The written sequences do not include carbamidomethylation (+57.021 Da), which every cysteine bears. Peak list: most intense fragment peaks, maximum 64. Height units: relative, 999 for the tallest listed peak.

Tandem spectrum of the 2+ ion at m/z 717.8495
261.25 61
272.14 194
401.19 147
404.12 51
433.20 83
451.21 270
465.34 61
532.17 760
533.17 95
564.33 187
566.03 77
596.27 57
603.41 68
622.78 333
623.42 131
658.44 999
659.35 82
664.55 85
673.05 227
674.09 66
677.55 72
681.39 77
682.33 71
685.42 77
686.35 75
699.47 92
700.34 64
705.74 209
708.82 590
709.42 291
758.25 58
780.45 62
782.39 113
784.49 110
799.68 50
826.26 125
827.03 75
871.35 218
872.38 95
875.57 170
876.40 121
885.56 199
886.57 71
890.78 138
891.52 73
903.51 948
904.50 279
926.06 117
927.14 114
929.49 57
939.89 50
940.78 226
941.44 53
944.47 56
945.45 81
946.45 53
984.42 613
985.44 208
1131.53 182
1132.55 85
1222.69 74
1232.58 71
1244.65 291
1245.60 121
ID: DCAGQPELIFIAT
Confidence in the match: 0.99
Formula: C63H99N15O21S; Precursor mass error: -1.1 ppm; Bonds covered: 7 of 12; Species: Escherichia coli; Neutral mass: 1433.684 Da; Termini: one end was not made by the enzyme; Order taken from the database: D1-G4, P6-E7, A12-T13
Peak labels: y8 903.51, b5 532.17, b9 984.42, precursor-H2O^2 708.82, b11 1244.65, y8+i 904.50, y4 451.21, b8 871.35, b9+i 985.44, y8-H2O 885.56, y5 564.33, b10 1131.53, b11+i 1245.60, b5+i 533.17, b8+i 872.38, b10+i 1132.55, y4-H2O 433.20, y6 677.55, y8-H2O+i 886.57, b7 758.25, b4 404.12

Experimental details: The sample material stems from Escherichia coli. Sample conditions: method: C18 nanoLC, Orbitrap Fusion Lumos, positive mode, DDA CID. Cleaved with trypsin. Fragmentation mode: CID. MS2 resolution: low (0.5 m/z tolerance).